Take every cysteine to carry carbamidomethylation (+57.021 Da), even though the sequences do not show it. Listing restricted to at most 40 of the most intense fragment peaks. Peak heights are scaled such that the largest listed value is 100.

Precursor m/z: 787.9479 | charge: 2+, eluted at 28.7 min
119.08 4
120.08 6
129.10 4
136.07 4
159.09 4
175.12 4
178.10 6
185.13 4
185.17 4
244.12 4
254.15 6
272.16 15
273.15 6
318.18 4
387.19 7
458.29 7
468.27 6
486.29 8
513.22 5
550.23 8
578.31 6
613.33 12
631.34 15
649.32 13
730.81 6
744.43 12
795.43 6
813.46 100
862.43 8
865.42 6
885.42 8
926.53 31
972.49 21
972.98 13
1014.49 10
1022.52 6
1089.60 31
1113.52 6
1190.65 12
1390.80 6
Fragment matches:
m/z 175.12: y1+
m/z 254.15: b3-H2O+
m/z 272.16: b3+
m/z 458.29: a5+
m/z 468.27: b5-H2O+
m/z 486.29: b5+
m/z 631.34: b6-H2O+
m/z 744.43: b7-H2O+
m/z 795.43: y7-H2O+
m/z 813.46: y7+
m/z 926.53: y8+
m/z 1089.60: y9+
m/z 1190.65: y10+
Proposed peptides:
- ALSLTYLPQTLAQR: 0.90
Monoisotopic mass: 1573.8828 Da; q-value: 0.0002

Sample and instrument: Cells lysed, protein cleaned on 1D SDS-PAGE gel, trypsin digestion; nanoLC C18, 45 min gradient, TripleTOF 6600plus in SWATH mode, spectral library from gel slices. Sample conditions: organism: Schwanniomyces etchellsii; strain: CECT 11406; material: yeast cells. Peptides were generated by digestion with trypsin. The measurements were made on TripleTOF 6600+.